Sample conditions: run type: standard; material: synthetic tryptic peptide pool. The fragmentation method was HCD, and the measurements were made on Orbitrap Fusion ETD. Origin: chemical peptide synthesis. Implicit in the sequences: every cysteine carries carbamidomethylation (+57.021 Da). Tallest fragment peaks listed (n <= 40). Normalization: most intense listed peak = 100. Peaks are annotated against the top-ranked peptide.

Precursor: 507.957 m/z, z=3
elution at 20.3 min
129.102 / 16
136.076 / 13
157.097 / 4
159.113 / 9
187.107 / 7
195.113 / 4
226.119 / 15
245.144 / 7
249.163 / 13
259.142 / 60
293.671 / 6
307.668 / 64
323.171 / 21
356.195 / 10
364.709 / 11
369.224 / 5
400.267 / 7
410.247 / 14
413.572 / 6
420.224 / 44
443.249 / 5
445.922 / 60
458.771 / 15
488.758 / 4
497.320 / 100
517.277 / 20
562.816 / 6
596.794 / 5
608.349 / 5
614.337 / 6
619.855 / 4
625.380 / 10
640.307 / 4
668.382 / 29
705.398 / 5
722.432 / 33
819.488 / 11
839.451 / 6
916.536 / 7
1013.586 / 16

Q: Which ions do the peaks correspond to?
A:
mz,ion
129.102,y(1)-H2O
159.113,a(2)
187.107,b(2)
195.113,int. PP
226.119,int. PQ
249.163,y(4)(2+)
323.171,int. PPQ
400.267,y(3)
410.247,y(7)(2+)
413.572,y(11)(3+)
420.224,int. PPQP
445.922,y(12)(3+)
458.771,y(8)(2+)
497.320,y(4)
517.277,int. PPQPP
562.816,y(10)-NH3(2+)
608.349,y(5)-NH3
614.337,int. PPQPPP
619.855,y(11)(2+)
625.380,y(5)
668.382,y(12)(2+)
705.398,y(6)-NH3
722.432,y(6)
819.488,y(7)
916.536,y(8)
1013.586,y(9)

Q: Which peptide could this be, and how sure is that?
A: VSPPQPPPPQPPRK (near certain)